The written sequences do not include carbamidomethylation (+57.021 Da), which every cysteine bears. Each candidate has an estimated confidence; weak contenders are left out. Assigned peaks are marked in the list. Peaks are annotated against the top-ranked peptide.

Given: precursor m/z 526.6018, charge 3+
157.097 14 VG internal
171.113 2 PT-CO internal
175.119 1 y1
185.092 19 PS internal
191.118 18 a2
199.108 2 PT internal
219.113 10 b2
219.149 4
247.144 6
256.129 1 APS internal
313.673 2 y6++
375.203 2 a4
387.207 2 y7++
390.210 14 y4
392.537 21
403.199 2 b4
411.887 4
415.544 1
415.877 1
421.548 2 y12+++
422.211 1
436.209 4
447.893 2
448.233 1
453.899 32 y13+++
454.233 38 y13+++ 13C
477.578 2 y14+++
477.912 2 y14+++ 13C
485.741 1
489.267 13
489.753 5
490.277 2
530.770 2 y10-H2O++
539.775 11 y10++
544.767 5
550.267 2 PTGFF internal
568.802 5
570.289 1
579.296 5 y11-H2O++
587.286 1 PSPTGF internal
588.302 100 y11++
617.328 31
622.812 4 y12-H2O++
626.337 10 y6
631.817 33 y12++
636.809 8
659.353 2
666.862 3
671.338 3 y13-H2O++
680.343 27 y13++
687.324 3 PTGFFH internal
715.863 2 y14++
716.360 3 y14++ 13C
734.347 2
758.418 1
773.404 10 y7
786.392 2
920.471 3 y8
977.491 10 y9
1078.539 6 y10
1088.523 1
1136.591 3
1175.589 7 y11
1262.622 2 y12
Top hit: FAPSPTGFFHVGSAR (secure)
Calculated monoisotopic mass: 1576.7787 Da | Bonds covered: 11 of 14 | Species: Ferrimicrobium acidiphilum | Order not shown by the fragments: H10-V11, G12-A14

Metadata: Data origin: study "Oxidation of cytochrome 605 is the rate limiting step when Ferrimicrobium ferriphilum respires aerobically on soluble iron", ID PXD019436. The sample was taken from Ferrimicrobium acidiphilum DSM 19497. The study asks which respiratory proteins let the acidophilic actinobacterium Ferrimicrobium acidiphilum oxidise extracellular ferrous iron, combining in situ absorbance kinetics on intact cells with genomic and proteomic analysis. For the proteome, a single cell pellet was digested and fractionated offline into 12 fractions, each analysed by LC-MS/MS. The proteins had been digested by trypsin. The instrument was Orbitrap Fusion, and the fragmentation method was HCD.